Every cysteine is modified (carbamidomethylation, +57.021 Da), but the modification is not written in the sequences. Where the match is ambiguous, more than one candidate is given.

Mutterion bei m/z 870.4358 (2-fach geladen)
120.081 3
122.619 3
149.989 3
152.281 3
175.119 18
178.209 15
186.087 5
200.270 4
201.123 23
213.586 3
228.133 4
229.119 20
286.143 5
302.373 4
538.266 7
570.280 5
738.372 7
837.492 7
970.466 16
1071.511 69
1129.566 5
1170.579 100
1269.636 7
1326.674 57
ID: DLGQGVVTTMSLFTDR [secure]
Chemical formula: C74H122N20O26S | Precursor mass error: +0.6 ppm | Intensity explained: 87% | Bonds covered: 10 of 15 | Source protein: ATP-citrate synthase (LOC113505697, A0A7E5WTZ2) | Position in protein: 470-485 | Observed mass: 1738.857 Da | Order not fixed by the main ion series: D1-L2, T9-M10, S11-L12, F13-D15
Identified fragments:
120.081	imm F
175.119	y1
186.087	internal-GQ
201.123	a2
229.119	b2
286.143	b3
538.266	y4
570.280	b6
738.372	y6
970.466	y8
1071.511	y9
1170.579	y10
1269.636	y11
1326.674	y12

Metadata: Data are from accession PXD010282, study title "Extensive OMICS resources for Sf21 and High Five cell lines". The study covers Spodoptera frugiperda and Trichoplusia ni. Sample details: strain: High Five; material: cells; extract: tryptic peptides, high pH reversed-phase prefractionated; method: MaxQuant Andromeda peak list, HCD FTMS. Protease for the digest: trypsin. These are deconvoluted peaks, so an ion of higher charge, the precursor included, can appear at its 1+ m/z.